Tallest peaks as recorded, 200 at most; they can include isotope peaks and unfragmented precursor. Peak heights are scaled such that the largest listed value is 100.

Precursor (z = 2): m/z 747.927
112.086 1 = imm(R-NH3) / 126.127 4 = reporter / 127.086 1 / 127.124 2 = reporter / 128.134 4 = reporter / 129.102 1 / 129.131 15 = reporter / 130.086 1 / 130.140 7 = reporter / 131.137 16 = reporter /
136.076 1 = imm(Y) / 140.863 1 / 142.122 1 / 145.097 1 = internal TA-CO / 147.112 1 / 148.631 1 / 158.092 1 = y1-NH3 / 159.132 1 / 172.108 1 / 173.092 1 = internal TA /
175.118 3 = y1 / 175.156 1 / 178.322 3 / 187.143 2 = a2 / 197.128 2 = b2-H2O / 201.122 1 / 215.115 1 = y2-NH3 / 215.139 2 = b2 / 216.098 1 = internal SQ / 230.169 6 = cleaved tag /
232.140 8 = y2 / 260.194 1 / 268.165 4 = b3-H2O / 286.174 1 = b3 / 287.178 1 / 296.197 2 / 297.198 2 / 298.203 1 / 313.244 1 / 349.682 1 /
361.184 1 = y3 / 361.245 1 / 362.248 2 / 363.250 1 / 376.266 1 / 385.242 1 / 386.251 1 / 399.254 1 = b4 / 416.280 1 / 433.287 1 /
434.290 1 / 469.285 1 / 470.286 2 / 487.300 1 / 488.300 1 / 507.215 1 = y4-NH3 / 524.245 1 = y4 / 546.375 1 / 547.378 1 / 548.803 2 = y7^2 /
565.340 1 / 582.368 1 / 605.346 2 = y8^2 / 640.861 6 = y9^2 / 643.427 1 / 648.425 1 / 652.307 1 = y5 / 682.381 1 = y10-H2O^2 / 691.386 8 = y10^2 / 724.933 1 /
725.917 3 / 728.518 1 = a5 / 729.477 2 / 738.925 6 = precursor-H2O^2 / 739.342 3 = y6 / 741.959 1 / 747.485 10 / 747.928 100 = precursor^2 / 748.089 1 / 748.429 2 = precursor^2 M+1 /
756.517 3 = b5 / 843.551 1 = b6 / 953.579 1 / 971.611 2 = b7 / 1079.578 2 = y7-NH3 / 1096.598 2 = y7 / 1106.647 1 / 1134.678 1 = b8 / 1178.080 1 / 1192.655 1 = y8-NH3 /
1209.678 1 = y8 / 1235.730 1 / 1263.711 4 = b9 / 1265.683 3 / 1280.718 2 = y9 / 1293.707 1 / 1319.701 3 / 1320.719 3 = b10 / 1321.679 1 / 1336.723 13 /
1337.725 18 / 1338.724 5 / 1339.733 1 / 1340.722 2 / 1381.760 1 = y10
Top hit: ITALK(tmt)SQYEGR
Match probability: 99%
Share of listed intensity explained: 70%; Cleavages seen: 10 of 10; Species: Homo sapiens; Precursor neutral mass: 1493.839 Da; Residues the ladder does not order: none

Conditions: The analysed material came from Homo sapiens. Enzyme: trypsin. Recorded with HCD fragmentation (instrument: Orbitrap Fusion Lumos).